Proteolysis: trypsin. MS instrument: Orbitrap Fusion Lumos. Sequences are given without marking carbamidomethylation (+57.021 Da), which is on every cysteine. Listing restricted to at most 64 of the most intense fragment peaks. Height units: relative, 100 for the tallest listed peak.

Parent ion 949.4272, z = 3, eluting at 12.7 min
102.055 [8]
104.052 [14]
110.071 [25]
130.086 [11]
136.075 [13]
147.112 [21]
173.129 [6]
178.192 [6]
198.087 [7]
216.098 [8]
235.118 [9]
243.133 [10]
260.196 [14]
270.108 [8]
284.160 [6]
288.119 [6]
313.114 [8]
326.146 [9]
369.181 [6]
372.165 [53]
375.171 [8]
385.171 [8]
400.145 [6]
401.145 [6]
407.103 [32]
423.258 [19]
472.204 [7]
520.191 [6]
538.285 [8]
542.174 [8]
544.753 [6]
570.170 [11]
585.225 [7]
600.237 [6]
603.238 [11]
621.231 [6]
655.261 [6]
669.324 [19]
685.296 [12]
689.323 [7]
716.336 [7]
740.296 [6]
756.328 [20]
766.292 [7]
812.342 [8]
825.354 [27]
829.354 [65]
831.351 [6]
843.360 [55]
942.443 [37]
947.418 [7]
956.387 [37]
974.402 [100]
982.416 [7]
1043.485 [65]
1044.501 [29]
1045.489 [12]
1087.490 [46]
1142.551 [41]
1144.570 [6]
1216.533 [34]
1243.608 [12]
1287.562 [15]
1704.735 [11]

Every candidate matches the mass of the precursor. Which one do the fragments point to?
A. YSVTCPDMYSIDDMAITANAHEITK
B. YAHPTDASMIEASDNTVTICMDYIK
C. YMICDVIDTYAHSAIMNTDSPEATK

B

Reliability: 0.99
Peak assignments: 147.112 y(1) +K; 260.196 y(2) +I; 423.258 y(3) +Y; 538.285 y(4) +D; 669.324 y(5) +M; 829.354 y(6) +C; 942.443 y(7) +I; 1043.485 y(8) +T; 1142.551 y(9) +V; 1243.608 y(10) +T; 372.165 b(3) +YAH; 685.296 b(6) +PTD; 756.328 b(7) +A; 843.360 b(8) +S; 974.402 b(9) +M; 1087.490 b(10) +I; 1216.533 b(11) +E; 1287.562 b(12) +A; 130.086 y(1)-NH3; 825.354 b(8)-H2O; 956.387 b(9)-H2O; 198.087 int. NT-H2O; 216.098 int. NT; 235.118 int. HP; 243.133 int. IE; 270.108 int. TDA-H2O; 288.119 int. TDA; 375.171 int. TIC; 385.171 int. PTDA; 407.103 int. CMD; 472.204 int. PTDAS; 520.191 int. ICMD; 570.170 int. CMDY; 603.238 int. PTDASM; 102.055 immonium E; 104.052 immonium M; 110.071 immonium H; 136.075 immonium Y